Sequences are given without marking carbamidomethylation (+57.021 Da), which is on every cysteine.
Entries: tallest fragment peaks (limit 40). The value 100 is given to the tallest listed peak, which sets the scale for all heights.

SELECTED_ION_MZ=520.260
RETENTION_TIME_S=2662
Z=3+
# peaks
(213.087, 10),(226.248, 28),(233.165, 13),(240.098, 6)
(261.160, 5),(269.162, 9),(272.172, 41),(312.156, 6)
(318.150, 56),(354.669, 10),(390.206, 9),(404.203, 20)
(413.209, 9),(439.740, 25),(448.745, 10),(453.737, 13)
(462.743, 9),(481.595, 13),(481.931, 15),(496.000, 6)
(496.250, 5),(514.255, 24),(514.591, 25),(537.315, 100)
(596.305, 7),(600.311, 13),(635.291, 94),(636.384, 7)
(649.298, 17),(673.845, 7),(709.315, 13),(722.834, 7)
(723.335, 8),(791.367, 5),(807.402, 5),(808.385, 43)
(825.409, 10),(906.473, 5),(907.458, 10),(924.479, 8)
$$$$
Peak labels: 213.087: int PD, 240.098: b2-17, 269.162: y5-98(2+), 272.172: y2, 312.156: int PDV, 318.150: y5(2+), 354.669: b6-18(2+), 404.203: b7-18(2+), 413.209: b7(2+), 453.737: b8-18(2+), 462.743: b8(2+), 496.250: b4-18, 537.315: y5-98, 635.291: y5, 636.384: y6-98, 709.315: b6-17, 807.402: b7-18, 808.385: b7-17, 825.409: b7, 906.473: b8-18, 907.458: b8-17, 924.479: b8
Candidates:
#1 QQEKPDVVPVS[Phospho]PR - fairly high, 90%
Share of listed intensity explained: 67%
Cleavages seen: 3 of 12
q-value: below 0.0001
Neutral mass: 1557.758 Da

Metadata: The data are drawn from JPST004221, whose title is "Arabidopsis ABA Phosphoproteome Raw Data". Organism(s): Arabidopsis thaliana. The sample: strain: Col-0; genotype: wild type; material: root; treatment: abscisic acid (ABA); dose: 50 µM; time: 0 min; extract: phosphopeptide enrichment (HAMMOC). The enzyme used for digestion was trypsin. MS/MS on Q Exactive, fragmentation by HCD.